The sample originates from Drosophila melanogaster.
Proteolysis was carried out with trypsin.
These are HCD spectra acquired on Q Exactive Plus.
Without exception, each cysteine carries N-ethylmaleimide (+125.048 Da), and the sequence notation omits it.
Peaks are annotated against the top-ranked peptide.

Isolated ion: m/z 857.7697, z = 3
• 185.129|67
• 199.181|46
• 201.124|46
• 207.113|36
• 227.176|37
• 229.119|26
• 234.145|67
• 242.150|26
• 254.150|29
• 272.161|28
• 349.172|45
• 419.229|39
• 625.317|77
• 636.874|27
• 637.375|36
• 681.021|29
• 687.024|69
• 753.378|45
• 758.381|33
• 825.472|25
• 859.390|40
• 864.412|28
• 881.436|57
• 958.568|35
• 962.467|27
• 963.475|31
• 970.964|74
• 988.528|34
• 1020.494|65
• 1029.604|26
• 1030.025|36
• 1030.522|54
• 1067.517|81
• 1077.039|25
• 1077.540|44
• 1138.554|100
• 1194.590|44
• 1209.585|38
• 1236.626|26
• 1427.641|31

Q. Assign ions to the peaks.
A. y9 at 1138.554, y8 at 1067.517, y5 at 625.317, y17++ at 970.964, y2 at 234.145, b2 at 185.129, y18++ at 1020.494, y7 at 881.436, int ID-CO at 201.124, y6 at 753.378, y3 at 349.172, y19++ isotope at 1077.540, b4 at 419.229, y10 at 1209.585, b3-H2O at 254.150, y7-NH3 at 864.412, b3 at 272.161, int ID at 229.119, y19++ at 1077.039

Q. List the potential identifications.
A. {"LASFLVNGGKDM(ox)LAAWQQYIDSK": "99%"}

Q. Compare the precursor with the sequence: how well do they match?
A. Calc. m/z 857.7686, error +1.3 ppm.

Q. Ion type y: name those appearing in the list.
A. y2, y3, y5, y6, y7, y8, y9, y10, y17, y18 and y19.

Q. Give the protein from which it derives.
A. Myb-binding protein 1A (Mybbp1A, Q9W5E4), residues 314 to 336 (other genes whose proteins hold it: 1).

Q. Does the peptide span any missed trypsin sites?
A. Missed sites: 1, after K10.